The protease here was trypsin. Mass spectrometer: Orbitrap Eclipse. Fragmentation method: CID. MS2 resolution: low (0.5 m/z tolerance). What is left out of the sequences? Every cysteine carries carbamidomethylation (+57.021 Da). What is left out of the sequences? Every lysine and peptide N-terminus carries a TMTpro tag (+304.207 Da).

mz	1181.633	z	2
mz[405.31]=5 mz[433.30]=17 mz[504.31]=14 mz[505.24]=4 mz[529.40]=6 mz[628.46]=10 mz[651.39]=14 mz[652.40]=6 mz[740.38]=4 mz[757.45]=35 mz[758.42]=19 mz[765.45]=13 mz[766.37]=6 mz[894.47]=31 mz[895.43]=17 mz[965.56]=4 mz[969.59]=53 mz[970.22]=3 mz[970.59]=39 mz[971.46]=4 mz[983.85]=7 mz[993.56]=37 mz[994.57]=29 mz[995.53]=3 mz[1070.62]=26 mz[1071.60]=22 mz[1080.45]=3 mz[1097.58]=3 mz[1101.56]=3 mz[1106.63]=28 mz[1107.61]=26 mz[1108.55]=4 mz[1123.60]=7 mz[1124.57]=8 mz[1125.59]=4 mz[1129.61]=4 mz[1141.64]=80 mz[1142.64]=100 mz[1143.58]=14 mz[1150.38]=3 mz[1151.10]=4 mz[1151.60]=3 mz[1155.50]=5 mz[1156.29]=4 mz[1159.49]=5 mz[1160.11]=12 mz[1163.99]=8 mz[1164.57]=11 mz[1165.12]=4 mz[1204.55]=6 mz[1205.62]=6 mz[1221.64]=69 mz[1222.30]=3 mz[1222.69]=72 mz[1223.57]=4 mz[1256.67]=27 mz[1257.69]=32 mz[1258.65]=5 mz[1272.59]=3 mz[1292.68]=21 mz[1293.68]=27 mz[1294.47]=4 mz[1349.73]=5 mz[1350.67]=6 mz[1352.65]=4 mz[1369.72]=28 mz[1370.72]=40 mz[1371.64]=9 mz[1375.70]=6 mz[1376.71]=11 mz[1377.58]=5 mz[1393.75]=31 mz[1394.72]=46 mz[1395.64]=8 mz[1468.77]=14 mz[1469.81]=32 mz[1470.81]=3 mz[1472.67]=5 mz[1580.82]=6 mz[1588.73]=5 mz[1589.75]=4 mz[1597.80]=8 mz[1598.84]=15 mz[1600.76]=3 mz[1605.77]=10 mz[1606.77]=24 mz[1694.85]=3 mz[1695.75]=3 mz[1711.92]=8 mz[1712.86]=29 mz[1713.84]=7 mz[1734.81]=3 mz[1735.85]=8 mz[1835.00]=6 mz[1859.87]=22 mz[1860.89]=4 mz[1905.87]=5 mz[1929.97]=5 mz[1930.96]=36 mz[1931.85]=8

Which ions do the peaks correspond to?
529.40 is y5, 628.46 is y6 +V, 757.45 is y7 +E, 969.59 is y9 +PD, 1070.62 is y10 +T, 1141.64 is y11 +A, 1256.67 is y12 +D, 1369.72 is y13 +L, 1468.77 is y14 +V, 1597.80 is y15 +E, 1711.92 is y16 +N, 1929.97 is y18 +AF, 433.30 is b1 +Q, 504.31 is b2 +A, 651.39 is b3 +F, 765.45 is b4 +N, 894.47 is b5 +E, 993.56 is b6 +V, 1106.63 is b7 +L, 1221.64 is b8 +D, 1292.68 is b9 +A, 1393.75 is b10 +T, 1605.77 is b12 +PD, 1734.81 is b13 +E, 740.38 is y7-NH3, 1123.60 is y11-H2O, 1124.57 is y11-NH3, 1352.65 is y13-NH3, 1580.82 is y15-NH3, 1694.85 is y16-NH3, 1204.55 is b8-NH3, 1375.70 is b10-H2O, 1376.71 is b10-NH3, 1588.73 is b12-NH3, 405.31 is a1, 505.24 is b2 isotope, 652.40 is b3 isotope, 758.42 is y7 isotope, 766.37 is b4 isotope, 895.43 is b5 isotope, 994.57 is b6 isotope, 1071.60 is y10 isotope, 1125.59 is y11-NH3 isotope, 1377.58 is b10-NH3 isotope, 1589.75 is b12-NH3 isotope, 1695.75 is y16-NH3 isotope

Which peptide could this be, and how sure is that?
QAFNEVLDATPDEVALGIR
Conf.: 0.99

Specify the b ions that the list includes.
b1, b2, b3, b4, b5, b6, b7, b8, b9, b10, b12 and b13.

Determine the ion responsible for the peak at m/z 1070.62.
The identity of the m/z 1070.62 peak is y10: the last 10 residues (TPDEVALGIR), charge 1+.

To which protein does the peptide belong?
Putative secreted protein (KY5_6592c, A0A291QIJ2), residues 69 to 87.

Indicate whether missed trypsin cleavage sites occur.
None.